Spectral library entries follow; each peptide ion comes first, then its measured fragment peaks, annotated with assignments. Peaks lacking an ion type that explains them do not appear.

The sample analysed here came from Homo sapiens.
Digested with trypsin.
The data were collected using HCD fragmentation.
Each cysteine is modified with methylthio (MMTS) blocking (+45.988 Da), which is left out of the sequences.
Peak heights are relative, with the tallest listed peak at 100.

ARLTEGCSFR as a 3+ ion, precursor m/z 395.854
120.080 <11> = imm. F | 175.119 <29> = y1+ | 197.128 <49> = int LT-H2O | 211.119 <31> = b2-NH3+ | 212.636 <7> = b4-H2O++ |
215.138 <25> = int LT | 228.145 <28> = b2+ | 305.159 <11> = y2-NH3+ | 313.234 <9> = a3+ | 322.187 <27> = y2+ |
341.230 <12> = b3+ | 409.219 <100> = y3+ | 414.281 <10> = a4+ | 424.265 <26> = b4-H2O+ | 442.275 <41> = b4+ |
543.327 <16> = a5+ | 558.214 <47> = y4+ | 571.321 <28> = b5+ | 615.236 <80> = y5+ | 628.341 <33> = b6+ |
726.266 <17> = y6-H2O+ | 744.280 <9> = y6+
Match confidence: 0.99

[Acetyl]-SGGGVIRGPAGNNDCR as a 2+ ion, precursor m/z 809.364
157.107 <1> = y1-H2O+ | 158.092 <3> = y1-NH3+ | 169.060 <2> = b2-H2O+ | 175.119 <10> = y1+ | 244.092 <5> = b3+ |
271.138 <1> = int GGGV | 283.103 <2> = b4-H2O+ | 301.113 <21> = b4+ | 307.089 <4> = y2-NH3+ | 324.115 <100> = y2+ |
372.187 <5> = a5+ | 400.182 <16> = b5+ | 422.116 <2> = y3-NH3+ | 439.142 <2> = y3+ | 513.267 <2> = b6+ |
536.157 <2> = y4-NH3+ | 544.722 <1> = y10-NH3++ | 553.183 <1> = y4+ | 650.201 <1> = y5-NH3+ | 669.367 <10> = b7+ |
709.361 <1> = b8-NH3+ | 724.247 <4> = y6+ | 726.384 <4> = b8+ | 744.845 <2> = y15++ | 800.359 <17> = prec-H2O++ |
800.855 <21> = prec-NH3++ | 866.479 <1> = a10+ | 892.338 <7> = y8+ | 894.477 <5> = b10+ | 932.335 <3> = y9-NH3+ |
949.360 <22> = y9+ | 951.505 <2> = b11+ | 1065.541 <3> = b12+ | 1088.433 <11> = y10-NH3+ | 1151.587 <1> = a13+ |
1179.589 <2> = b13+ | 1201.519 <8> = y11-NH3+ | 1277.588 <2> = b14-NH3+ | 1294.610 <67> = b14+ | 1443.610 <3> = b15+
Match confidence: 0.99